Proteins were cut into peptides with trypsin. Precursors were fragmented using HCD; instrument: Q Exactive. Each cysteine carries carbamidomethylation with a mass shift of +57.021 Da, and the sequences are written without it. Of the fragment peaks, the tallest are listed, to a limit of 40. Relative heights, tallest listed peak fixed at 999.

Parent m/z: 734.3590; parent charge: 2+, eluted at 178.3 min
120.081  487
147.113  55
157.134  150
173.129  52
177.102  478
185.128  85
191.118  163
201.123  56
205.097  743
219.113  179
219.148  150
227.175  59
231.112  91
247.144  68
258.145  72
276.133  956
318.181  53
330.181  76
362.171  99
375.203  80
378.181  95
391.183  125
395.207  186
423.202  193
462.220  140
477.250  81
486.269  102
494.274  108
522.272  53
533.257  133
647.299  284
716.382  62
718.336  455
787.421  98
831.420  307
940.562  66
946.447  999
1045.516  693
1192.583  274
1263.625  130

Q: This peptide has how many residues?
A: Residue count: 14.

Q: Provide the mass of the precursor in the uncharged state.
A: Neutral mass = 2 × (m/z − 1.00728) = 1466.703 Da.

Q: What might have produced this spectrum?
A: GFAFVDLANAADEK
P(correct): 99%

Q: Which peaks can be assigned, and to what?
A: 120.081 immonium F, 147.113 y1, 157.134 internal LA-CO, 177.102 a2, 185.128 internal LA, 191.118 internal FA-CO, 205.097 b2, 219.113 internal FA, 219.148 internal FV-CO, 247.144 internal FV, 258.145 y2-H2O, 276.133 b3, 318.181 internal AFV, 362.171 internal FVD, 391.183 y3, 395.207 a4, 423.202 b4, 462.220 y4, 494.274 a5, 522.272 b5, 533.257 y5, 647.299 y6, 718.336 y7, 831.420 y8, 946.447 y9, 1045.516 y10, 1263.625 y12

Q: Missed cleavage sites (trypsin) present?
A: No missed cleavages.

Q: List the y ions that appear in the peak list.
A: y1, y3, y4, y5, y6, y7, y8, y9, y10 and y12.

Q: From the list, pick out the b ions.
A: b2, b3, b4 and b5.